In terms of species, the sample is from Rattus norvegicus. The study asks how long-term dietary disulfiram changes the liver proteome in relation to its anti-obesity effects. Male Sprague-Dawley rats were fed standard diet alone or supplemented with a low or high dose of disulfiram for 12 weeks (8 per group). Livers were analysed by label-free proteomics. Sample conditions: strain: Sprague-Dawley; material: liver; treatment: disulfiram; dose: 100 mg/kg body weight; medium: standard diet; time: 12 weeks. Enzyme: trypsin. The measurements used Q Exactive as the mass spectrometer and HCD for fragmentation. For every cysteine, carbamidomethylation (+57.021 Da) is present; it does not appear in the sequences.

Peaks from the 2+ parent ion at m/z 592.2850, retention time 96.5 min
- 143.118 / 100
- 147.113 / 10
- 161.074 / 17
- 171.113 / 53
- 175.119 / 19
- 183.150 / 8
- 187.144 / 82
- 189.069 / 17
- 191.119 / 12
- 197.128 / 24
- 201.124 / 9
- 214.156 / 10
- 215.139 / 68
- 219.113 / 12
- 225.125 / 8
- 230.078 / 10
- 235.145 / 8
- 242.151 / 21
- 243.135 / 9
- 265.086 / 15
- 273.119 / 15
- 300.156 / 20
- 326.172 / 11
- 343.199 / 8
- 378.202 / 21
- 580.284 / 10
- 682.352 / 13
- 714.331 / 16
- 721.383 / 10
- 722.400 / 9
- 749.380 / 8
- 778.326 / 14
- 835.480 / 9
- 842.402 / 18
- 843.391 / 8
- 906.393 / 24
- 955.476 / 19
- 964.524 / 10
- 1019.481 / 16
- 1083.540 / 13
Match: TIYVSGQIGMD [0.65]
Assignments: 265.086 = y2; 215.139 = b2; 378.202 = b3; 749.380 = b7; 197.128 = b2-H2O; 187.144 = a2; 721.383 = a7; 273.119 = internal-SGQ